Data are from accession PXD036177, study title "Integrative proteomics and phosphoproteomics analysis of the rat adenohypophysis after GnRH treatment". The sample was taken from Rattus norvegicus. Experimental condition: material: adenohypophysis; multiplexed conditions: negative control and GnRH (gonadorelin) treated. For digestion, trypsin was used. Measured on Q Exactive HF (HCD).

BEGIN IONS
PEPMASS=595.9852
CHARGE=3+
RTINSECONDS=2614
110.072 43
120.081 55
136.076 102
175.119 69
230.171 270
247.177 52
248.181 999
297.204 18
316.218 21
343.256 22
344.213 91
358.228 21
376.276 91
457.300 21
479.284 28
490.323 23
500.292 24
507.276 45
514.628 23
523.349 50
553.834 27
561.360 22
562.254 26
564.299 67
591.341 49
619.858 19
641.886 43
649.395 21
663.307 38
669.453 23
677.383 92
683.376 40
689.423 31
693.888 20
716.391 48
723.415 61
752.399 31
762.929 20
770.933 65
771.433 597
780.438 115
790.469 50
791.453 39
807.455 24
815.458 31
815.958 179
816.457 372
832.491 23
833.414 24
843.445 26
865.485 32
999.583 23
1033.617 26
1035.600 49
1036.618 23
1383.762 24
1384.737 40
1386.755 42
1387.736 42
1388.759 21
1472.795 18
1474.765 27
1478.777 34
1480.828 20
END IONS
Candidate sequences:
- [TMT6plex]-LFAQTYGLTGSQDR (strong, 90%)
Mods: a TMT 6/10/11-plex tag on the N-terminus; Elemental formula: C76[13C]4H125N20[15N]O25; Theoretical neutral mass: 1784.9260 Da; Error: +4.3 ppm; Cleavages seen: 9 of 13; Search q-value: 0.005; Protein's organism: Rattus norvegicus; Neutral mass: 1784.934 Da; Specificity: one end was not made by the enzyme; Order not shown by the fragments: G7-L8, G10-D13
Fragment ions: 175.119 = y1, 562.254 = y5, 663.307 = y6, 833.414 = y8, 343.256 = b1, 490.323 = b2, 561.360 = b3, 689.423 = b4, 790.469 = b5, 1478.777 = b12-H2O, 120.081 = immonium F, 136.076 = immonium Y, 230.171 = cleaved tag